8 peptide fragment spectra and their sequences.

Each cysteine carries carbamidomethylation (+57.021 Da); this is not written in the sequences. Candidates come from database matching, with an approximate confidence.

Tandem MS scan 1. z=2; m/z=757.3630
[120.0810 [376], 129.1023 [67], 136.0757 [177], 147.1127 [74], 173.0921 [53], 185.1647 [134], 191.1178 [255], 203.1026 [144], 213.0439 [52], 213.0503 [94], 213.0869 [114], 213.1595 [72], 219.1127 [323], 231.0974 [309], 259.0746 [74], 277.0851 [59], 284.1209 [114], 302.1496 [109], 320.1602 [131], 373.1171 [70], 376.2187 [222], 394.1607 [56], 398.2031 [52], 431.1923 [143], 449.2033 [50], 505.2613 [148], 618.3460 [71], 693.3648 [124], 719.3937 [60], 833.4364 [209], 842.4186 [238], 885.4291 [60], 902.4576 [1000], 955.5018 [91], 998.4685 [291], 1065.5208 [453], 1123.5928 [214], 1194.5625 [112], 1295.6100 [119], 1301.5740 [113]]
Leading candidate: EM[Oxidation]NPALGIDCLHK (0.90)
Formula: C63H104N18O21S2
Residues the ladder does not order: E1-M2, P4-A5, L6-H12
Ions assigned: 1123.5928 (y10) | 505.2613 (y9-NH3 2+) | 213.0869 (b2-CH4SO) | 955.5018 (y8) | 259.0746 (b2-H2O) | 147.1127 (y1) | 373.1171 (b3-H2O) | 129.1023 (y1-H2O) | 277.0851 (b2)

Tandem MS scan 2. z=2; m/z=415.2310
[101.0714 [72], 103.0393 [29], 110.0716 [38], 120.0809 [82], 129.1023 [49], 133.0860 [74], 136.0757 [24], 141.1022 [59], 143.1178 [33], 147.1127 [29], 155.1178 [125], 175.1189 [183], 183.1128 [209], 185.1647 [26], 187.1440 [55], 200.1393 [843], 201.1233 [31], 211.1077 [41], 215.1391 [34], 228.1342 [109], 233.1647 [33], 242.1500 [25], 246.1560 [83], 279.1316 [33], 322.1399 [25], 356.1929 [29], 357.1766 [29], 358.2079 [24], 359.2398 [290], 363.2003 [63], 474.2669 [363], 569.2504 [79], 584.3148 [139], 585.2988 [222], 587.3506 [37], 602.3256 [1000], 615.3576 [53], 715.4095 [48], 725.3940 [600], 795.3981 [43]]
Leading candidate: NLQDLAR (0.99)
Formula: C34H60N12O12
Residues the ladder does not order: none
Ions assigned: 602.3256 (y5) | 200.1393 (a2) | 474.2669 (y4) | 359.2398 (y3) | 585.2988 (y5-NH3) | 175.1189 (y1) | 228.1342 (b2) | 246.1560 (y2) | 101.0714 (imm Q) | 715.4095 (y6) | 211.1077 (b2-NH3) | 356.1929 (b3) | 357.1766 (int(LQD)) | 242.1500 (int(LQ)) | 358.2079 (y6 2+)

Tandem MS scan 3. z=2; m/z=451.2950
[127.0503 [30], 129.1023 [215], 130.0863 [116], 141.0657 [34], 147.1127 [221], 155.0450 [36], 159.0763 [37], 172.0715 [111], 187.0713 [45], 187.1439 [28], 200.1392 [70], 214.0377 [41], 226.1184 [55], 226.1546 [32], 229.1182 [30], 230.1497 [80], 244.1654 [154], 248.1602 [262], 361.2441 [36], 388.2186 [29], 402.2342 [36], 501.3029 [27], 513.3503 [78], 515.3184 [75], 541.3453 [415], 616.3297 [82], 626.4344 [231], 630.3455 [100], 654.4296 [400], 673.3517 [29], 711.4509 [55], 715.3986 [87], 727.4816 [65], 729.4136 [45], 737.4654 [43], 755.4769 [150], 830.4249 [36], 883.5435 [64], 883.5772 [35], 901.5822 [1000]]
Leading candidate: RTLAVITK (0.90)
Formula: C40H76N12O11
Residues the ladder does not order: R1-V5
Ions assigned: 901.5822 (p) | 541.3453 (b5) | 654.4296 (b6) | 248.1602 (y2) | 626.4344 (a6) | 147.1127 (y1) | 129.1023 (y1-H2O) | 755.4769 (b7) | 130.0863 (y1-NH3) | 230.1497 (y2-H2O) | 513.3503 (a5) | 727.4816 (a7) | 737.4654 (b7-H2O) | 361.2441 (y3)

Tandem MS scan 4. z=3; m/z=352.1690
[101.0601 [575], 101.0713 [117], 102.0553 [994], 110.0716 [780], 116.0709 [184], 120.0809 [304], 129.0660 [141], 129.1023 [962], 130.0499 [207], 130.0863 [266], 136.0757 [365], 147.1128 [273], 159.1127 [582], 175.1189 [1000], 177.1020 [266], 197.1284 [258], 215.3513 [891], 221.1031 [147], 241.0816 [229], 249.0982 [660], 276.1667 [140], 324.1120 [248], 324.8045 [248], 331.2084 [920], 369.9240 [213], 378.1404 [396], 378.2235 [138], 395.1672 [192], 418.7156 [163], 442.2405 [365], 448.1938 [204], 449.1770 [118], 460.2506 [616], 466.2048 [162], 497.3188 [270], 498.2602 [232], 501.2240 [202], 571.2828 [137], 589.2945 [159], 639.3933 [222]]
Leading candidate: QHEAEEGVR (0.99)
Formula: C42H67N15O17
Residues the ladder does not order: Q1-E3, G7-V8
Ions assigned: 175.1189 (y1) | 102.0553 (imm E) | 331.2084 (y3) | 110.0716 (imm H) | 249.0982 (b2-NH3) | 460.2506 (y4) | 378.1404 (b3-NH3) | 442.2405 (y4-H2O) | 448.1938 (b4-H2O) | 395.1672 (b3) | 466.2048 (b4) | 589.2945 (y5) | 571.2828 (y5-H2O) | 449.1770 (b4-NH3) | 101.0713 (a1)

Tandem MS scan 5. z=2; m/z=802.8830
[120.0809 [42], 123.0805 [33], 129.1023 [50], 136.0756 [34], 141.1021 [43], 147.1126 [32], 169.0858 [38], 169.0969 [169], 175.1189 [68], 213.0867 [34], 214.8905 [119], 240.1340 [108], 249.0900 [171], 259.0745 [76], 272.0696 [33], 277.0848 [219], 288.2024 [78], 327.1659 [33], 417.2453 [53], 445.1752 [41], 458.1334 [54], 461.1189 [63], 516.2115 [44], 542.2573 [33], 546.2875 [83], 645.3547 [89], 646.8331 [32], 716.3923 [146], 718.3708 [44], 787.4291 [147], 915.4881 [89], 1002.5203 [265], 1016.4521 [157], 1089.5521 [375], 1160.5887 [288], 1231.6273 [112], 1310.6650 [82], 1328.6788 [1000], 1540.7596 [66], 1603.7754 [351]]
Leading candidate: M[Oxidation]EPAASSQAAVEELR (0.99)
Formula: C65H109N19O26S
Residues the ladder does not order: M1-E2
Ions assigned: 1328.6788 (y13) | 1089.5521 (y10) | 1160.5887 (y11) | 1002.5203 (y9) | 277.0848 (b2) | 249.0900 (a2) | 169.0969 (int(PA)) | 787.4291 (y7) | 716.3923 (y6) | 1231.6273 (y12) | 240.1340 (int(PAA)) | 915.4881 (y8) | 645.3547 (y5) | 546.2875 (y4) | 1310.6650 (y13-H2O) | 288.2024 (y2) | 259.0745 (b2-H2O) | 175.1189 (y1) | 417.2453 (y3) | 516.2115 (b5) | 141.1021 (int(PA-CO)) | 445.1752 (b4) | 213.0867 (b2-CH4SO) | 327.1659 (int(PAAS)) | 542.2573 (int(PAASSQ))

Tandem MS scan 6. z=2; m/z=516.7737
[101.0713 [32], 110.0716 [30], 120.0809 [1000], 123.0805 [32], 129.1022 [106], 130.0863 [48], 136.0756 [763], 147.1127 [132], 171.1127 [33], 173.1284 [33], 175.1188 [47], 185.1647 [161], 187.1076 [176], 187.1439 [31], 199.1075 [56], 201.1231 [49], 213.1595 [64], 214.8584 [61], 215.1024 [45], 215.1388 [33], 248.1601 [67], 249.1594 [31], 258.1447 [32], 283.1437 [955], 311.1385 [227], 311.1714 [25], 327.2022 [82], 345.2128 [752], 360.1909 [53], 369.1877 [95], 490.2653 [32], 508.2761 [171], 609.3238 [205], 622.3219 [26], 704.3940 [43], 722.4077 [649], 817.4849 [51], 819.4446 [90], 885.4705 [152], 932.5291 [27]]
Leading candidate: FYLTYPTK (0.99)
Formula: C52H73N9O13
Residues the ladder does not order: none
Ions assigned: 120.0809 (imm F) | 283.1437 (a2) | 136.0756 (imm Y) | 345.2128 (y3) | 722.4077 (y6) | 311.1385 (b2) | 609.3238 (y5) | 508.2761 (y4) | 885.4705 (y7) | 147.1127 (y1) | 129.1022 (y1-H2O) | 327.2022 (y3-H2O) | 248.1601 (y2) | 199.1075 (int(PT)) | 130.0863 (y1-NH3) | 704.3940 (y6-H2O) | 171.1127 (int(PT-CO)) | 215.1388 (int(LT)) | 490.2653 (y4-H2O) | 187.1439 (int(LT-CO))

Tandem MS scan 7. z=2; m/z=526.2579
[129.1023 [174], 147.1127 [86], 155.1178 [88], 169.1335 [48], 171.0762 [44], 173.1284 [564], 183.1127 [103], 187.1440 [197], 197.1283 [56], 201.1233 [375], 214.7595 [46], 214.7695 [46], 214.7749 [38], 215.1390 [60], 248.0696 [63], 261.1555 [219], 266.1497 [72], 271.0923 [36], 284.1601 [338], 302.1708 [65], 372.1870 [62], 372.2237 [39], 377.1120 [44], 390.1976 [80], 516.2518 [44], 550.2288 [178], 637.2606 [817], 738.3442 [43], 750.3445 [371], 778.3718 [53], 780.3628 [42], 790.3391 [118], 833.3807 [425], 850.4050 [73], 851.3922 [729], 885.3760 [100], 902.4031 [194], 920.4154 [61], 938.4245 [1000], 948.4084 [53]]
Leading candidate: ISTLSCENK (0.99)
Formula: C42H74N12O17S
Residues the ladder does not order: none
Ions assigned: 938.4245 (y8) | 637.2606 (y5) | 851.3922 (y7) | 173.1284 (a2) | 833.3807 (y7-H2O) | 201.1233 (b2) | 750.3445 (y6) | 284.1601 (b3-H2O) | 261.1555 (y2) | 187.1440 (int(TL-CO)) | 550.2288 (y4) | 129.1023 (y1-H2O) | 183.1127 (b2-H2O) | 147.1127 (y1) | 390.1976 (y3) | 302.1708 (b3) | 248.0696 (int(SC)) | 372.1870 (y3-H2O) | 920.4154 (y8-H2O) | 215.1390 (int(TL)) | 197.1283 (int(TL-H2O)) | 377.1120 (int(SCE))

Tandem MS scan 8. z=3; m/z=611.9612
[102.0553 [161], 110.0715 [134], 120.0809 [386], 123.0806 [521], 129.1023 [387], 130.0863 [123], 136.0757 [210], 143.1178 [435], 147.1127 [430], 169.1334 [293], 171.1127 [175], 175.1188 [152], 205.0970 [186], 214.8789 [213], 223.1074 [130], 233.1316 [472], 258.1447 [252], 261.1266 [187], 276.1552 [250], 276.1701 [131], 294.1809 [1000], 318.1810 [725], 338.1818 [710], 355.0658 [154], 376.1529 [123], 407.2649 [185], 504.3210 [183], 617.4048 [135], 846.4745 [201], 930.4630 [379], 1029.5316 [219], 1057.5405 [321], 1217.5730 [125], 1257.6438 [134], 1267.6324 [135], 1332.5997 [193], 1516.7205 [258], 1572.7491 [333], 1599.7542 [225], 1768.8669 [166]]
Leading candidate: M[Oxidation]LDAEDIVNTARPDEK picked at isotope +1 (0.90)
Formula: C75H125N21O30S
Residues the ladder does not order: M1-L2, A4-E5, D6-I7, N9-D14
Ions assigned: 233.1316 (a2) | 147.1127 (y1) | 129.1023 (y1-H2O) | 930.4630 (y8) | 1572.7491 (y14) | 258.1447 (y2-H2O) | 276.1552 (y2) | 1029.5316 (y9) | 261.1266 (b2) | 102.0553 (imm E) | 1257.6438 (y11) | 130.0863 (y1-NH3) | 376.1529 (b3)

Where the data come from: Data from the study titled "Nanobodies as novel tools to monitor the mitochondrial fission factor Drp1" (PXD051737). Sample origin: Homo sapiens. The peptides result from digestion with trypsin. Run on Q Exactive HF. Fragments with a clear isotope pattern were recalculated as singly charged ions.